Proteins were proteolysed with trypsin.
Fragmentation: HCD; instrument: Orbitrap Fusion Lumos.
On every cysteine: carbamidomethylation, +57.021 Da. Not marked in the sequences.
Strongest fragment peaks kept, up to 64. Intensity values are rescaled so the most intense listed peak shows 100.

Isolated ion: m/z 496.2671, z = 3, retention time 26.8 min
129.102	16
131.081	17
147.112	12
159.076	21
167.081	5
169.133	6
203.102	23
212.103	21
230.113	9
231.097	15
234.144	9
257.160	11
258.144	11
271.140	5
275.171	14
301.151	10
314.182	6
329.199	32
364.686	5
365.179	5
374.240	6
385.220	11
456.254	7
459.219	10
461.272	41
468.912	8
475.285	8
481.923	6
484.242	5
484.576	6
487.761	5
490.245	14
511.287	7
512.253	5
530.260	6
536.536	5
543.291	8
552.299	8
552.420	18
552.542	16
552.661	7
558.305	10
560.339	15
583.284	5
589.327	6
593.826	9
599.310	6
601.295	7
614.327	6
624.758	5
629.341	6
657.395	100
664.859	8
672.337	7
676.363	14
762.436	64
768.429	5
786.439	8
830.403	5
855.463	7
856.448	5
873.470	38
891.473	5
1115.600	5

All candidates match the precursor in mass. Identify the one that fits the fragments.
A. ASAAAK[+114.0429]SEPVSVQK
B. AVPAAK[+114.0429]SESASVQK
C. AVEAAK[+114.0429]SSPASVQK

A
b and y ions matched: 19 for A, 4 for B and 4 for C.

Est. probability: 0.99
Ion assignments:
129.102 y1-H2O
131.081 a2
147.112 y1
159.076 b2
212.103 b3-H2O
230.113 b3
257.160 y2-H2O
258.144 y2-NH3
275.171 y2
301.151 b4
314.182 internal AK[+114.0429]
329.199 y6(2+)
374.240 y3
385.220 internal AAK[+114.0429]
456.254 internal AAAK[+114.0429]
459.219 internal K[+114.0429]SE
461.272 y4
511.287 internal PVSVQ
530.260 internal AK[+114.0429]SE
558.305 y9(2+)
560.339 y5
593.826 y10(2+)
614.327 b6
629.341 y11(2+)
657.395 y6
664.859 y12(2+)
768.429 y7-H2O
786.439 y7
830.403 b8
855.463 y8-H2O
856.448 y8-NH3
873.470 y8
1115.600 y9